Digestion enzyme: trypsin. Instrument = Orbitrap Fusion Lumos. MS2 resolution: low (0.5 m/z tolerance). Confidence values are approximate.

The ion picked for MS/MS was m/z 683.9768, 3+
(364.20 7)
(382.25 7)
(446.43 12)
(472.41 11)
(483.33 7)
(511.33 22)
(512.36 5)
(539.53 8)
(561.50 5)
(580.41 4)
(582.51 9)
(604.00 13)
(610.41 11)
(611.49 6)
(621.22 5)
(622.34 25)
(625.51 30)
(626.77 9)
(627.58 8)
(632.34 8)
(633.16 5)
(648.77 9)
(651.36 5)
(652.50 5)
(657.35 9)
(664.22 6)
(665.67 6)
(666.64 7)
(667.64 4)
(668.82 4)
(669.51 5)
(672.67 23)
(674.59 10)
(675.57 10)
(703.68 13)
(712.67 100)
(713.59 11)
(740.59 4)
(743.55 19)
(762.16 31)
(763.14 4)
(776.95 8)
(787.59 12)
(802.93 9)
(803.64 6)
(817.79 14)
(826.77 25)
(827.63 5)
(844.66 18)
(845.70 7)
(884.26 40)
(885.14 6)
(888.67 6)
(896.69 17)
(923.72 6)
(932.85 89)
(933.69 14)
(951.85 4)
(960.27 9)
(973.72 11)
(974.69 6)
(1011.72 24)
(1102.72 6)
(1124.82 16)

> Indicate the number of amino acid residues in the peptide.
Length: 18 residues.

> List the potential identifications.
{"WPDEVPSHEEGPEDGTIR": 0.99}

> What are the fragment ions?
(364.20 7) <?>
(382.25 7) <?>
(446.43 12) <y4>
(472.41 11) <?>
(483.33 7) <?>
(511.33 22) <?>
(512.36 5) <?>
(539.53 8) <b9++>
(561.50 5) <y5>
(580.41 4) <?>
(582.51 9) <?>
(604.00 13) <b10++>
(610.41 11) <?>
(611.49 6) <?>
(621.22 5) <?>
(622.34 25) <y17+++>
(625.51 30) <?>
(626.77 9) <?>
(627.58 8) <?>
(632.34 8) <?>
(633.16 5) <?>
(648.77 9) <?>
(651.36 5) <?>
(652.50 5) <?>
(657.35 9) <?>
(664.22 6) <y12++>
(665.67 6) <?>
(666.64 7) <?>
(667.64 4) <?>
(668.82 4) <?>
(669.51 5) <?>
(672.67 23) <?>
(674.59 10) <?>
(675.57 10) <?>
(703.68 13) <y13-H2O++>
(712.67 100) <y13++>
(713.59 11) <?>
(740.59 4) <?>
(743.55 19) <?>
(762.16 31) <y14++>
(763.14 4) <?>
(776.95 8) <?>
(787.59 12) <y7>
(802.93 9) <b14++>
(803.64 6) <?>
(817.79 14) <y15-H2O++>
(826.77 25) <y15++>
(827.63 5) <?>
(844.66 18) <y8>
(845.70 7) <y8 isotope>
(884.26 40) <y16++>
(885.14 6) <?>
(888.67 6) <?>
(896.69 17) <?>
(923.72 6) <?>
(932.85 89) <y17++>
(933.69 14) <?>
(951.85 4) <?>
(960.27 9) <?>
(973.72 11) <y9>
(974.69 6) <y9 isotope>
(1011.72 24) <?>
(1102.72 6) <y10>
(1124.82 16) <?>

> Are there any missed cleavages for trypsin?
None present.

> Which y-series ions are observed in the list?
y4, y5, y7, y8, y9, y10, y12, y13, y14, y15, y16 and y17.

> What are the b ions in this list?
b9, b10 and b14.